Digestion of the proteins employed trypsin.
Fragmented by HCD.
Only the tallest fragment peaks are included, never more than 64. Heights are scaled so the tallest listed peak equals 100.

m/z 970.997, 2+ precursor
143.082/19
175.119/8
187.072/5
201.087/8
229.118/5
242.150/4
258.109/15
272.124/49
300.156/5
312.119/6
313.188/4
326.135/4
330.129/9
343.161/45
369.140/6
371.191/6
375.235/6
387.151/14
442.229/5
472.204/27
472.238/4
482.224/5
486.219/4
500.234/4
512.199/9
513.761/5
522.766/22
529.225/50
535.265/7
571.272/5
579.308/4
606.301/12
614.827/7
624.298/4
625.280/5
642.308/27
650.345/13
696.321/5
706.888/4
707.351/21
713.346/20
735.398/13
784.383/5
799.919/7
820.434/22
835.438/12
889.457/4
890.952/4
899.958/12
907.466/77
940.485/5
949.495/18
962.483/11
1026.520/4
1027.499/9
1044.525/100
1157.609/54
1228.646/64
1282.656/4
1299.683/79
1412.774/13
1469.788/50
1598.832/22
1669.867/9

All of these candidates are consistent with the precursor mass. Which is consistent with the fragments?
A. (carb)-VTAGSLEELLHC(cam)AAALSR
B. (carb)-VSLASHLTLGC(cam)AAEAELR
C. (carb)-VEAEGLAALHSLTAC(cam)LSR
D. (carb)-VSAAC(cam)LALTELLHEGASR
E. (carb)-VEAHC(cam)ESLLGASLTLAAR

Choose C, (carb)-VEAEGLAALHSLTAC(cam)LSR. Matched b and y ions stand at 4 for A, 3 for B, 32 for C, 3 for D and 9 for E.

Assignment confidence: 0.99
Identified fragments:
  143.082 b1
  175.119 y1
  187.072 int. EG
  201.087 int. EA
  242.150 int. GLA
  258.109 int. AEG
  272.124 b2
  300.156 int. EGL
  312.119 int. EAE-H2O
  313.188 int. GLAA
  330.129 int. EAE
  343.161 b3
  371.191 int. AEGL
  375.235 y3
  387.151 int. EAEG
  472.204 b4
  513.761 y9-H2O++
  522.766 y9++
  529.225 b5
  535.265 y4
  579.308 y10++
  606.301 y5
  614.827 y11++
  624.298 b6-H2O
  642.308 b6
  650.345 y12++
  706.888 y13++
  707.351 y6
  713.346 b7
  735.398 y14++
  784.383 b8
  799.919 y15++
  820.434 y7
  835.438 y16++
  889.457 y8-H2O
  890.952 y17-H2O++
  899.958 y17++
  907.466 y8
  962.483 prec-NH3++
  1026.520 y9-H2O
  1027.499 y9-NH3
  1044.525 y9
  1157.609 y10
  1228.646 y11
  1282.656 y12-NH3
  1299.683 y12
  1412.774 y13
  1469.788 y14
  1598.832 y15
  1669.867 y16